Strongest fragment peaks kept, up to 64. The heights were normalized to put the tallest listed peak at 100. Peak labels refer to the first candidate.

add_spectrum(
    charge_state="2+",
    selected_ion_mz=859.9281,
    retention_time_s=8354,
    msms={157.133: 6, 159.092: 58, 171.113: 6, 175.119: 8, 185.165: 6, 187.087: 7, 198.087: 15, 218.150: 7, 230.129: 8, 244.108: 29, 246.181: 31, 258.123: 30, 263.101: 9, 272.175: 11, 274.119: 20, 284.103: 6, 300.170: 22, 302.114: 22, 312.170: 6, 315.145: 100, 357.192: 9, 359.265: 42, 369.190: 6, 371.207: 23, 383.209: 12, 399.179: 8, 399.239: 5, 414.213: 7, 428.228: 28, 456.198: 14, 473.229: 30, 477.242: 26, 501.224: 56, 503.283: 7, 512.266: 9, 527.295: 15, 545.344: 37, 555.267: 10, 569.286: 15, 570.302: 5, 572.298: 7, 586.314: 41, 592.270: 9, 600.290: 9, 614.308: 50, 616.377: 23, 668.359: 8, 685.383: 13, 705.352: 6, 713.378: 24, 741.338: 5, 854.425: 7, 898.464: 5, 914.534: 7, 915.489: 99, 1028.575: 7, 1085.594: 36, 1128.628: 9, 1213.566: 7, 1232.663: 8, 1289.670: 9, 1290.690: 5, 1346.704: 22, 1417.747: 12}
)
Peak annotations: 175.12 y1; 477.24 y4; 592.27 y5; 705.35 y6; 915.49 y8; 1028.58 y9; 1085.59 y10; 1232.66 y11; 1346.70 y13; 1417.75 y14; 302.11 b2; 898.46 y8-NH3; 284.10 b2-H2O; 274.12 a2; 315.15 WAG internal; 159.09 immonium W
Sequence: DWAGGFGLPLLDSQSR
Posterior probability: 99%
Theoretical neutral mass: 1717.8424 Da | Bond coverage: 10 of 15 | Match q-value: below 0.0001 | From protein: Probable septum site-determining protein MinC (minC, Q1LSF5) | Species: Cupriavidus metallidurans | Precursor neutral mass: 1717.842 Da | Order not fixed by the main ion series: D1-W2, P9-L10, S13-S15

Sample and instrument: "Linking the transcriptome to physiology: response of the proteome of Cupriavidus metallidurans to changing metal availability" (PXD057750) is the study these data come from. Taxonomy: Cupriavidus metallidurans CH34. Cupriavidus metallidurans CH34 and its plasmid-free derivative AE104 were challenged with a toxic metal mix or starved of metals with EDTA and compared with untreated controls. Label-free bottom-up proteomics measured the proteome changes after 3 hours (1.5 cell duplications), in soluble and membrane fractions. Sample details: medium: Tris-buffered mineral salt medium with sodium gluconate. The peptides come from proteins digested with trypsin. Setup: Orbitrap Exploris 480, HCD.